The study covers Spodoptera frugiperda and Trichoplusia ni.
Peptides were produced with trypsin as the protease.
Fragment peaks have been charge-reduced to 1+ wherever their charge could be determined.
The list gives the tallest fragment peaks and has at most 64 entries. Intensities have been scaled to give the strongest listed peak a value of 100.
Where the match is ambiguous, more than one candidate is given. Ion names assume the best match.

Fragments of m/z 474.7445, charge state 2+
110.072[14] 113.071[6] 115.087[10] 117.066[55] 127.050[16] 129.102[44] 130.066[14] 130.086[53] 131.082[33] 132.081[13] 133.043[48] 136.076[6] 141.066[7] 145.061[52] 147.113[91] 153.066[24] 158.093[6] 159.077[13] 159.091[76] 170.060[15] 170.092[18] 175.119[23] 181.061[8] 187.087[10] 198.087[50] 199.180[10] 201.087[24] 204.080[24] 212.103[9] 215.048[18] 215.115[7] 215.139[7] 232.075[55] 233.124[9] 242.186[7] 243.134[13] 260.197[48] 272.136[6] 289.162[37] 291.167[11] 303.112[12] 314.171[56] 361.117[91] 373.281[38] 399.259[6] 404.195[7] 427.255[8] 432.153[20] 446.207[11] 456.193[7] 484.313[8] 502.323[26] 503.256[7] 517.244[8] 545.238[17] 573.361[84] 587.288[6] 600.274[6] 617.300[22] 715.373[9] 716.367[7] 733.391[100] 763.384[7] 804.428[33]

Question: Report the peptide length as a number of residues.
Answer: Residues: 9.

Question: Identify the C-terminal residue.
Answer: K, that is, lysine.

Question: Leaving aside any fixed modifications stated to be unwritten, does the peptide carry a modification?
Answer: Yes, the following: carbamidomethylation on C4.

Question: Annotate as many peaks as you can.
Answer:
147.113  y1
260.197  y2
373.281  y3
502.323  y4
573.361  y5
733.391  y6
804.428  y7
145.061  b2
129.102  y1-H2O
130.086  y1-NH3
242.186  y2-H2O
484.313  y4-H2O
716.367  y6-NH3
127.050  b2-H2O
198.087  b3-H2O
117.066  a2
131.082  int(SA-CO)
141.066  int(SA-H2O)
159.077  int(SA)
201.087  int(AE)
204.080  int(AC[Carbamidomethyl]-CO)
215.139  int(EL-CO)
232.075  int(AC[Carbamidomethyl])
243.134  int(EL)
303.112  int(AC[Carbamidomethyl]A)
314.171  int(AEL)
361.117  int(C[Carbamidomethyl]AE)
427.255  int(AELI)
432.153  int(AC[Carbamidomethyl]AE)
133.043  C(cam) immonium

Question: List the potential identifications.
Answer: GSAC[Carbamidomethyl]AELIK
Estimated probability: 0.99
Other possibilities: none found

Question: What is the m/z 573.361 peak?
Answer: At m/z 573.361 the ion is y5, which denotes the last 5 residues (AELIK), charge 1+.

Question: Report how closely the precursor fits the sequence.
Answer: The computed m/z is 474.7446; the error is therefore -0.2 ppm.